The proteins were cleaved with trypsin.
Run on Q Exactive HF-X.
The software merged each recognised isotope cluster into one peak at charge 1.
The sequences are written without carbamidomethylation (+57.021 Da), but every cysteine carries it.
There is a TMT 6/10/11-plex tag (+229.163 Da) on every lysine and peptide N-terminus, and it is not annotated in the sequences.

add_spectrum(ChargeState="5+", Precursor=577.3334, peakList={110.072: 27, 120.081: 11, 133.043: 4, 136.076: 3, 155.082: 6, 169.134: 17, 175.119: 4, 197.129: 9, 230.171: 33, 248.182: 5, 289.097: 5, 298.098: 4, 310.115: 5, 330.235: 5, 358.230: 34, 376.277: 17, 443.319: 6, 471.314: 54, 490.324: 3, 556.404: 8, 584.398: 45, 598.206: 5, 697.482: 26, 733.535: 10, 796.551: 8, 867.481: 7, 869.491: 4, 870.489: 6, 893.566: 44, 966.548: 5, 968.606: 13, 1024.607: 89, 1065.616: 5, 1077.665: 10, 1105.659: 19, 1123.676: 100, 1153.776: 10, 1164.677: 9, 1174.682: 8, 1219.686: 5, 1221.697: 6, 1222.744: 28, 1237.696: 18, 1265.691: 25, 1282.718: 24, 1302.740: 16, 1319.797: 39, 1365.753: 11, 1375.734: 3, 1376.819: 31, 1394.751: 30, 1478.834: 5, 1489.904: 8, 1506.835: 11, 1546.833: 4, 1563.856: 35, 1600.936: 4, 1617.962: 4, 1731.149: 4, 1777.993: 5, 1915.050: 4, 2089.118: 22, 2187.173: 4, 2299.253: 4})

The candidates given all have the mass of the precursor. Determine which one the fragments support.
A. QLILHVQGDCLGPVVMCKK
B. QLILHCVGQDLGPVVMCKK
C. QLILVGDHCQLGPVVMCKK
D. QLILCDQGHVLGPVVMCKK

Best fit: C
Totals of matched b and y ions: 16 for A, 16 for B, 23 for C and 16 for D.

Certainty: 99%
Peak labels:
110.072: imm H
133.043: imm C(cam)
155.082: int GP
169.134: int PV-CO
197.129: int PV
230.171: intact tag
289.097: int CQ
298.098: int HC
310.115: int GDH
330.235: a1+
358.230: b1+
376.277: y1+
443.319: a2+
471.314: b2+
556.404: a3+
584.398: b3+
697.482: b4+
733.535: y2+
796.551: b5+
893.566: y3+
968.606: b7+
1024.607: y4+
1077.665: a8+
1105.659: b8+
1123.676: y5+
1222.744: y6+
1237.696: a9+
1265.691: b9+
1319.797: y7+
1375.734: b10-H2O+
1376.819: y8+
1478.834: a11+
1489.904: y9+
1506.835: b11+
1546.833: b12-NH3+
1563.856: b12+
1600.936: y10-NH3+
1617.962: y10+
1777.993: y11+
1915.050: y12+
2299.253: y16+